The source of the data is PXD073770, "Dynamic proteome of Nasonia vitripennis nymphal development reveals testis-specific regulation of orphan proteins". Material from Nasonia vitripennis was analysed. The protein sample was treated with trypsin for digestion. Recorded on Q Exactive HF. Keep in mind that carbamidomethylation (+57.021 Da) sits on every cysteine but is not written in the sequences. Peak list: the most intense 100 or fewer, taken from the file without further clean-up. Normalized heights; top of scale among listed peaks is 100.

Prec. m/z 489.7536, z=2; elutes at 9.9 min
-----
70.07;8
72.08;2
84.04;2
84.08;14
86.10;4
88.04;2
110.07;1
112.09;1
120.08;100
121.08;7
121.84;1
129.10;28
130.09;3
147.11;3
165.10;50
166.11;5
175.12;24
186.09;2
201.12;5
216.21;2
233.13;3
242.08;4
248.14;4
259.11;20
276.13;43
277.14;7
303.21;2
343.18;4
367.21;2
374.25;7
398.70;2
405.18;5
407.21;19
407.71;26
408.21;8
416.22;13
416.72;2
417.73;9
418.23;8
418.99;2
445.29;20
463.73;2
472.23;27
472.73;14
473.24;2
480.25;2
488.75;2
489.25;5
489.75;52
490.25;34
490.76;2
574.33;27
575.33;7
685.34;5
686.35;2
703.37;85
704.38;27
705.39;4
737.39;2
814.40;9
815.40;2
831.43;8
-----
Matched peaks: y1 = 175.12 | y2 = 303.21 | y3 = 374.25 | y4 = 445.29 | y5 = 574.33 | y6 = 703.37 | y7 = 831.43 | y7++ = 416.22 | b2 = 276.13 | b3 = 405.18 | y6-H2O++ = 343.18 | y7-NH3 = 814.40 | y7-H2O++ = 407.21 | y7-NH3++ = 407.71 | b2-NH3 = 259.11 | a2 = 248.14 | precursor++ = 489.75 | imm E-H2O = 84.04 | imm K-NH3 = 84.08 | imm R-NH3 = 112.09 | imm F = 120.08 | imm F isotope = 121.08 | b2 isotope = 277.14 | y7-NH3++ isotope = 408.21 | y7++ isotope = 416.72 | precursor++ isotope = 490.25 | y5 isotope = 575.33 | y6 isotope = 704.38 | y7-NH3 isotope = 815.40
Call: FQEEAAKR
ID confidence: 0.99
Modified residues: none | Molecular formula: C42H67N13O14 | Calculated mass: 977.4930 Da | Backbone bonds with an ion: 7 of 7 | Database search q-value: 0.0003 | Stretches of unproven order: none